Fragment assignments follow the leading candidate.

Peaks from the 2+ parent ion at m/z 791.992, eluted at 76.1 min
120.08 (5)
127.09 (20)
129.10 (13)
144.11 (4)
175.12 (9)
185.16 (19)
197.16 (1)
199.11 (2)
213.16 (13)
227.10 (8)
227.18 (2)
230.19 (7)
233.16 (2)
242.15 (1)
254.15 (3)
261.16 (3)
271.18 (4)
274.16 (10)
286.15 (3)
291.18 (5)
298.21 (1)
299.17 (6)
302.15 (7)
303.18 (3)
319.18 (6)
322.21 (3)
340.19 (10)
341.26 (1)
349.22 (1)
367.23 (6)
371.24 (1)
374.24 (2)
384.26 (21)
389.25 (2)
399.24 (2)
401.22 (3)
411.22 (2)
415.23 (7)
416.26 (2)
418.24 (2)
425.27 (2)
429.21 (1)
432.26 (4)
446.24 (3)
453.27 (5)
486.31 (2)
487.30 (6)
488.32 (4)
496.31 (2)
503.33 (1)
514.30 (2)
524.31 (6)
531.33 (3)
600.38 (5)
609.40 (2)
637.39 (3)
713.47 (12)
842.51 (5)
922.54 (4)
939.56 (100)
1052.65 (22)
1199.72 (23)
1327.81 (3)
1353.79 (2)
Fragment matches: 175.12 -> y(1), 303.18 -> y(2), 416.26 -> y(3), 487.30 -> y(4), 600.38 -> y(5), 713.47 -> y(6), 842.51 -> y(7), 939.56 -> y(8), 1052.65 -> y(9), 1199.72 -> y(10), 1327.81 -> y(11), 384.26 -> b(3), 531.33 -> b(4), 286.15 -> y(2)-NH3, 399.24 -> y(3)-NH3, 922.54 -> y(8)-NH3, 367.23 -> b(3)-NH3, 514.30 -> b(4)-NH3, 129.10 -> a(1), 503.33 -> a(4), 199.11 -> int PE-CO, 227.10 -> int PE, 227.18 -> int IL, 233.16 -> int FL-CO, 242.15 -> int LQ, 261.16 -> int FL, 298.21 -> int ILA, 340.19 -> int LPE, 389.25 -> int KFL, 453.27 -> int LPEI, 486.31 -> int KFLP, 488.32 -> int VKFL, 524.31 -> int PEILA, 637.39 -> int PEILAL, 120.08 -> imm. F
Possible identities:
#1 [+43.0058]-LVKFLPEILALQR (prob. 98%)
Modifications: carbamylation on the N-terminus
Chemical formula: C75H127N19O18
Calculated monoisotopic mass: 1581.9606 Da
Explained intensity: 68%
Bond coverage: 11 of 12
Protein: E3 ubiquitin-protein ligase RNF213 (RNF213, Q63HN8)
Residues: 4780-4792
Observed mass: 1581.969 Da

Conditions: Sample from Homo sapiens. Conditions of this sample: clinical group: histologically normal; time: adult; material: CD4+ T cells; extract: SDS-PAGE gel protein fractionation; method: gel fractionation, LTQ Orbitrap Velos; fraction: 40. The sample was digested using trypsin. Fragmentation used: HCD.